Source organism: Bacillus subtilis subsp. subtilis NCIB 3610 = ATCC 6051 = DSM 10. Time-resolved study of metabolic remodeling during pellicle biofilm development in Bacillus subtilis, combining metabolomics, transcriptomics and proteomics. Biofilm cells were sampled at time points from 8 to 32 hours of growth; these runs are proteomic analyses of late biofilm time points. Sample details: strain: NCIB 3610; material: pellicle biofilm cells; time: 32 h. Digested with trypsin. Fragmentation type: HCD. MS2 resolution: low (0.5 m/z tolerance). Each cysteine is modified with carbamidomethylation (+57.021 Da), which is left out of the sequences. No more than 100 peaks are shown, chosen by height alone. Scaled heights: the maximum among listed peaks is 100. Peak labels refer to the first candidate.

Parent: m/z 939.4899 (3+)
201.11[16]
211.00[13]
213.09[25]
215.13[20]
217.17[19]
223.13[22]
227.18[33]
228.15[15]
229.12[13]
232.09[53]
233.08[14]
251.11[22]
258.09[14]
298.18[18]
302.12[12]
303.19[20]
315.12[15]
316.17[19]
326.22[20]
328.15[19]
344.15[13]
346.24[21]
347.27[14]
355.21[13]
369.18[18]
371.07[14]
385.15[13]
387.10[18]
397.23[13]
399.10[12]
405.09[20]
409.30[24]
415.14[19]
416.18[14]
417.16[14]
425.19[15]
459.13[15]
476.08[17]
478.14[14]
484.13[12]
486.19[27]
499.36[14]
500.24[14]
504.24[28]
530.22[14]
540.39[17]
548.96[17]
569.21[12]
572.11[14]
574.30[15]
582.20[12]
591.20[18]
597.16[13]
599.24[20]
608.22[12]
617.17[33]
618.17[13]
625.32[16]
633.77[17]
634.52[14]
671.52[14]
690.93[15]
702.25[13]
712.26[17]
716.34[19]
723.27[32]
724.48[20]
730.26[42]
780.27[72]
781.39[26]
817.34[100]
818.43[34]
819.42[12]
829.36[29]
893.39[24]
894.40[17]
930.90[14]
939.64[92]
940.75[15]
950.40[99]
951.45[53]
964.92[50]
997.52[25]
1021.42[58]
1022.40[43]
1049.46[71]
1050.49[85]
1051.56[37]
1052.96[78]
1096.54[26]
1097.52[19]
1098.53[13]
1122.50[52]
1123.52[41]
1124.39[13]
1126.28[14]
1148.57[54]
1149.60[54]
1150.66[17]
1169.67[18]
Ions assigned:
y2: 232.09
b3: 355.21
y7^2: 409.30
y4: 478.14
b9^2: 499.36
b10^2: 548.96
y5: 591.20
b12^2: 633.77
y6-18: 702.25
y7: 817.34
y7 M+1: 818.43
b9: 997.52
y9: 1021.42
y9 M+1: 1022.40
b20^2: 1049.46
b10: 1096.54
b10 M+1: 1097.52
y10: 1122.50
y10 M+1: 1123.52
Best candidate: KLLQENGVDVIGISEVTGFPEIMDGR (secure)
PTMs: none | Calculated mass: 2815.4426 Da | Explained intensity: 25% | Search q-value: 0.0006 | Protein match: Bifunctional purine biosynthesis protein PurH (purH, P12048) | Species: Bacillus subtilis